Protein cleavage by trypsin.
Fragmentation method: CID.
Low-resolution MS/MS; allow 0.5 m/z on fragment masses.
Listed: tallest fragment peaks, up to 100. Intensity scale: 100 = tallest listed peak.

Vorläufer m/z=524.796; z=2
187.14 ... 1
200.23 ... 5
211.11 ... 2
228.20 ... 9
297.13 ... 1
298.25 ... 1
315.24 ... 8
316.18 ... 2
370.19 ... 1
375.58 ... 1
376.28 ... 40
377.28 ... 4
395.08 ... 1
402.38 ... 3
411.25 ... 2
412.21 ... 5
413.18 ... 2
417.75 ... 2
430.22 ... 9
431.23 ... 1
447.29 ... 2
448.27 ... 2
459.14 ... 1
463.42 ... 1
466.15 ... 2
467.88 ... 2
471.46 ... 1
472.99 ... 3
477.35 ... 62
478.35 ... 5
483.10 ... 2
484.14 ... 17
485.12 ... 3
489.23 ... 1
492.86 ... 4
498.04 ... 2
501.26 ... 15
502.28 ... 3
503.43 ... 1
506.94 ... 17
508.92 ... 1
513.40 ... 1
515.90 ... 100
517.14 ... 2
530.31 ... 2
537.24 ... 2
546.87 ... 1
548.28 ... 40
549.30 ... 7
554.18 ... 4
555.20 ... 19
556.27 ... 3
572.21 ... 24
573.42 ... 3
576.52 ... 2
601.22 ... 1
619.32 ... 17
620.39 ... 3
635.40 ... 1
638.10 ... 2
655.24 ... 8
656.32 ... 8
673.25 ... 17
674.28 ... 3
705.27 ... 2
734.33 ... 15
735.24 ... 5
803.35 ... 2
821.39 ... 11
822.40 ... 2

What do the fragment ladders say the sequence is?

For the precursor at m/z 524.796 in charge state 2+, the neutral mass is 1047.577 Da.

y series from the C-terminal end, starting value H2O + H+ (19.018):
y1 376.28: +357.26 = K(+229.16)
y2 477.35: +101.07 = T
y3 548.28: +70.93 = A
y4 619.32: +71.04 = A
y5 734.33: +115.01 = D
y6 821.39: +87.06 = S
Subtract the last y ion from the whole peptide (MH+): 227.19 = a gap (could be A + R, or L/I + N, or Q + V, in either order)

The b series is read from the N-terminus and starts from a proton (1.007):
b2 228.20: +227.19 = a gap (could be A + R, or L/I + N, or Q + V, in either order)
b3 315.24: +87.04 = S
b4 430.22: +114.98 = D
b5 501.26: +71.04 = A
b6 572.21: +70.95 = A
b7 673.25: +101.04 = T
Subtracting water and the last b ion from MH+: 357.32 = K(+229.16)

Partial sequence: (227.19 Da)SDAATK(tmt).

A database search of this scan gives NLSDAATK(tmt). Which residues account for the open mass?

227.19 Da is NL, whose residues add up to 227.127.
The peptide's calculated mass is 1047.576 Da.

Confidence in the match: almost certain
Fragment matches: {"a2": 200.23, "b2": 228.20, "b3": 315.24, "y1": 376.28, "y1 iso1": 377.28, "b4-H2O": 412.21, "b4": 430.22, "b4 iso1": 431.23, "y2": 477.35, "y2 iso1": 478.35, "b5-NH3": 484.14, "b5-NH3 iso1": 485.12, "b5": 501.26, "b5 iso1": 502.28, "parent-H2O++": 515.90, "y3": 548.28, "y3 iso1": 549.30, "b6-H2O": 554.18, "b6-NH3": 555.20, "b6-NH3 iso1": 556.27, "b6": 572.21, "y4": 619.32, "y4 iso1": 620.39, "b7-H2O": 655.24, "b7": 673.25, "b7 iso1": 674.28, "y5": 734.33, "y5 iso1": 735.24, "y6": 821.39, "y6 iso1": 822.40}